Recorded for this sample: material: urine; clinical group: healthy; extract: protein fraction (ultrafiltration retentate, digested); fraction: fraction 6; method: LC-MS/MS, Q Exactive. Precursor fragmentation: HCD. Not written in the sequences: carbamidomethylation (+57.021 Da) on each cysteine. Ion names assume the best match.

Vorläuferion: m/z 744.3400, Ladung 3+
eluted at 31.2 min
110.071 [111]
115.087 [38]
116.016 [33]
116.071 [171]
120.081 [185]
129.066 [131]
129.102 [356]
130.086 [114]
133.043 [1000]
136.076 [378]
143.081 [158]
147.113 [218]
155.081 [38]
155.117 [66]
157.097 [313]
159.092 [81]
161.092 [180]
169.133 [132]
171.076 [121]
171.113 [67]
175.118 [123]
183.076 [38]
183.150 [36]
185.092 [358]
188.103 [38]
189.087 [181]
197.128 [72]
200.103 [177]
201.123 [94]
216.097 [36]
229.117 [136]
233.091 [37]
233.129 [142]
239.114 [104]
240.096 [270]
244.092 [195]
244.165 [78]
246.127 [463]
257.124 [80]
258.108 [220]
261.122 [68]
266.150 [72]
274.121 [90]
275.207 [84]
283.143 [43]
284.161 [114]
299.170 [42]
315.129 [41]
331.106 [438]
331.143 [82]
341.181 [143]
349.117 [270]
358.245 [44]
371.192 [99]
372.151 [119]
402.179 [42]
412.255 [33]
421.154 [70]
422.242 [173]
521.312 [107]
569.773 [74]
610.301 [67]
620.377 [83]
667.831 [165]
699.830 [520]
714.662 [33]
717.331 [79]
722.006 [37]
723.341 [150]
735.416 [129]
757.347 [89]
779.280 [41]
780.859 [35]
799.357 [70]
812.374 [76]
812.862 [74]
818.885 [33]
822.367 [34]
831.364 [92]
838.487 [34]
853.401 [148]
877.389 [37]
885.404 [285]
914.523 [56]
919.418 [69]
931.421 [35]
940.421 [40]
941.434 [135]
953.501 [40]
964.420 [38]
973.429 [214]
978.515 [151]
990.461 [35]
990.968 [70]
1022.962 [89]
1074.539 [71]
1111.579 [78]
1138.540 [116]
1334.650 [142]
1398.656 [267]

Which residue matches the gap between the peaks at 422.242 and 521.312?
Difference 99.070, in line with valine (V) (residue mass 99.068).

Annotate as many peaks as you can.
147.113 [y1], 275.207 [y2], 422.242 [y3], 521.312 [y4], 620.377 [y5], 735.416 [y6], 978.515 [y8], 1138.540 [y9], 569.773 [y9++], 1398.656 [y11], 699.830 [y11++], 757.347 [y12++], 885.404 [y15++], 189.087 [b2], 349.117 [b3], 129.102 [y1-H2O], 130.086 [y1-NH3], 358.245 [y3-CH4SO], 1074.539 [y9-CH4SO], 1334.650 [y11-CH4SO], 667.831 [y11-CH4SO++], 812.374 [y13-H2O++], 812.862 [y13-NH3++], 853.401 [y15-CH4SO++], 171.076 [b2-H2O], 331.106 [b3-H2O], 161.092 [a2], 257.124 [GAQ internal], 315.129 [AQD internal], 331.143 [CIG internal], 372.151 [GAQD internal], 402.179 [CIGA internal], 421.154 [PYC internal], 779.280 [PYCGWD internal], 133.043 [Imm-C(cam)], 136.076 [Imm-Y], 159.092 [Imm-W]

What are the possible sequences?
STCIGAQDPYCGWDVVM[Oxidation]KK
Match probability: 0.90

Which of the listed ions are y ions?
y1, y2, y3, y4, y5, y6, y8, y9, y11, y12 and y15.

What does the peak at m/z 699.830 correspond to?
The ion at m/z 699.830 is y11++, corresponding to the last 11 residues (PYCGWDVVMKK), charge 2+.

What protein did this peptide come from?
Semaphorin-5A (SEMA5A, Q13591), residues 494 to 512.